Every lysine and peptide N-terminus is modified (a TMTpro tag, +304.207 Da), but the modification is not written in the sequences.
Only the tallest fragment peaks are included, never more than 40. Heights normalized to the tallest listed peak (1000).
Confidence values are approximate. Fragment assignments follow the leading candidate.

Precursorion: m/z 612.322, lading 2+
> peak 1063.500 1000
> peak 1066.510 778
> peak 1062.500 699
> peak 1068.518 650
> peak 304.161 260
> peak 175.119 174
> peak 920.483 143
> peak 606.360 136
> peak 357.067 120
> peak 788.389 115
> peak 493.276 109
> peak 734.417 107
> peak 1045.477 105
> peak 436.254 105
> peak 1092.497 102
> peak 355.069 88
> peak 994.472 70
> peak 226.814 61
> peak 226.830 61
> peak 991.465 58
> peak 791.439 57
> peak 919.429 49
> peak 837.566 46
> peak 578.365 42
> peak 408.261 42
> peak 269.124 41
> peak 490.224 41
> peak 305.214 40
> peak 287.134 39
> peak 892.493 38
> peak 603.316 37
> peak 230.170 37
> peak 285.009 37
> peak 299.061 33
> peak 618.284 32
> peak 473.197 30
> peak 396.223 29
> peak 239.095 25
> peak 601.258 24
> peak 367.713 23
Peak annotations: y1 at 175.119, y2-NH3 at 287.134, y2 at 304.161, cleaved tag at 305.214, a1 at 408.261, b1 at 436.254, y4-NH3 at 473.197, y4 at 490.224, b2 at 493.276, a3 at 578.365, y5-NH3 at 601.258, precursor-H2O 2+ at 603.316, b3 at 606.360, y5 at 618.284, b4 at 734.417, y7 at 788.389, b5 at 791.439, b6 at 920.483
Best match: MGLQGEER
Reliability: 99%
Other contenders: -
Modified residues: only the fixed ones
Elemental formula: C44[13C]7H87N13[15N]2O17S
Explained intensity: 27%
Cleavages seen: 7 of 7
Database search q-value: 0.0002
Residues whose order the peaks leave open: none

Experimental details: Biological source: Bdellovibrio bacteriovorus HD100. The peptides come from proteins digested with trypsin. The measurements were made on Orbitrap Fusion Lumos.